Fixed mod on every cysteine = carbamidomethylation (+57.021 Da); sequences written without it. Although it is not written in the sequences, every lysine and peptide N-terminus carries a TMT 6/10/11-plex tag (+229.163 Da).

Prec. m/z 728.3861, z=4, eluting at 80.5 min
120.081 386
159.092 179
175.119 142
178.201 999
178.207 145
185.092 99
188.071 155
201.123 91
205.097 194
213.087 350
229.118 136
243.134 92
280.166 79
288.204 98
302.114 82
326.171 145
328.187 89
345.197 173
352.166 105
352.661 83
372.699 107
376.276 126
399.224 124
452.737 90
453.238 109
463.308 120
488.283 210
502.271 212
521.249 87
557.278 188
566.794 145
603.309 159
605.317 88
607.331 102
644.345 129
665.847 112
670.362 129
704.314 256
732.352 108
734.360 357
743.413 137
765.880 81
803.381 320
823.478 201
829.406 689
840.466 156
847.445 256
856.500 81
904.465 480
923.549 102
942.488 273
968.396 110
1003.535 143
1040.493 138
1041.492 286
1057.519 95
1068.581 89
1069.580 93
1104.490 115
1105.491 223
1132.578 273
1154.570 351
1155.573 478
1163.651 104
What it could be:
  M(+15.99)VEEIGVELAVLDLPDLPEDELAR, probability 0.99
Theoretical neutral mass: 2909.5146 Da
Precursor error: +0.2 ppm
Matched intensity: 42%
Bonds covered: 14 of 23
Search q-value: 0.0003
Protein: Hypoxia up-regulated protein 1 (Hyou1, Q9JKR6)
Residues: 695-718
Peak assignments:
829.406: y(7)+
904.465: b(6)+
1155.573: y(10)+ 13C
734.360: b(4)+
1154.570: y(10)+
1132.578: b(8)+
942.488: y(8)+
847.445: b(5)+
488.283: y(4)+
603.309: y(5)+
840.466: b(6)-CH4SO+
326.171: int DLP
1003.535: b(7)+
175.119: y(1)+
1040.493: y(9)-NH3+
670.362: b(4)-CH4SO+
399.224: int EIGV
732.352: y(6)+
1057.519: y(9)+
1069.580: b(8)-CH4SO+ 13C
1068.581: b(8)-CH4SO+
328.187: int VLD
605.317: b(3)+

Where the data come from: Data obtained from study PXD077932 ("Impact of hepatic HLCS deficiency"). Species sampled: Mus musculus. Sample details: run type: fraction series; material: liver; genotype: Hlcs floxed; time: 24 h fasted; tmt mix: eGFP-injected control and iCre-injected Hlcs liver knockout; fraction: 18. Digestion was done with trypsin. Instrument and fragmentation method: Orbitrap Fusion Lumos, HCD.